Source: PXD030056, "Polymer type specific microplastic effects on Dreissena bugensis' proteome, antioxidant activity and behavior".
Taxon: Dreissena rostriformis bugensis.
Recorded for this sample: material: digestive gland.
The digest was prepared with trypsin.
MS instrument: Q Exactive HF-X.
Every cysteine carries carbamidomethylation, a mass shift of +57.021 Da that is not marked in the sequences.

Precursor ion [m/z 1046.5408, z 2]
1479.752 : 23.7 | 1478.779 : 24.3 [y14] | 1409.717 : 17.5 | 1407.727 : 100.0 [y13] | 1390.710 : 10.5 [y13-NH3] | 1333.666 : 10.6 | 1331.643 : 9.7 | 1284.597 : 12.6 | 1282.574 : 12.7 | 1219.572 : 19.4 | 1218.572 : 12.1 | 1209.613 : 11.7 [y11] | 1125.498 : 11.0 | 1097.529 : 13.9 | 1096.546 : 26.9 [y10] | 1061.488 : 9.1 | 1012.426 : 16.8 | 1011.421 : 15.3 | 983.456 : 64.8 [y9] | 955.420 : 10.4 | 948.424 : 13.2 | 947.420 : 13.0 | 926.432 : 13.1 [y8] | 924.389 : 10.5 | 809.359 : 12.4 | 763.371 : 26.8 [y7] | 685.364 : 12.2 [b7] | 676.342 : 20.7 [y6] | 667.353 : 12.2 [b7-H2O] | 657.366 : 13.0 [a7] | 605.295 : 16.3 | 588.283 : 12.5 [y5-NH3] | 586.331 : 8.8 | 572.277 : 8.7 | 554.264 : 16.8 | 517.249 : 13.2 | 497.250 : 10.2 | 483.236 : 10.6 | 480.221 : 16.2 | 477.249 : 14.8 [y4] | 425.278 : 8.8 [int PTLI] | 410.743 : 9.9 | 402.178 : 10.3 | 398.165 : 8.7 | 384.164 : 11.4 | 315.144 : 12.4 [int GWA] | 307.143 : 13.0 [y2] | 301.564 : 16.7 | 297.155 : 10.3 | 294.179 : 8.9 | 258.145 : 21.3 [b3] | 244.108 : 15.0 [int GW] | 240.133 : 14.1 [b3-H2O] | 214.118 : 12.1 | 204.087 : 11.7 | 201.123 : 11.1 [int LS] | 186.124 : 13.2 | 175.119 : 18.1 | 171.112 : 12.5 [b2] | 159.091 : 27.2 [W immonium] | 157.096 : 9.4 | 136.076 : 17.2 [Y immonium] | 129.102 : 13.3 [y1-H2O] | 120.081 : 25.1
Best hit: GLSLGWAPTLIGYSAQGLCK
Assignment confidence: 90%
Modified residues: only the fixed ones
Precursor mass error: -7.3 ppm
Bonds covered: 12 of 19
Residues whose order the peaks leave open: G1-L2, L4-W6, P8-T9, A15-Q16, G17-L18, C19-K20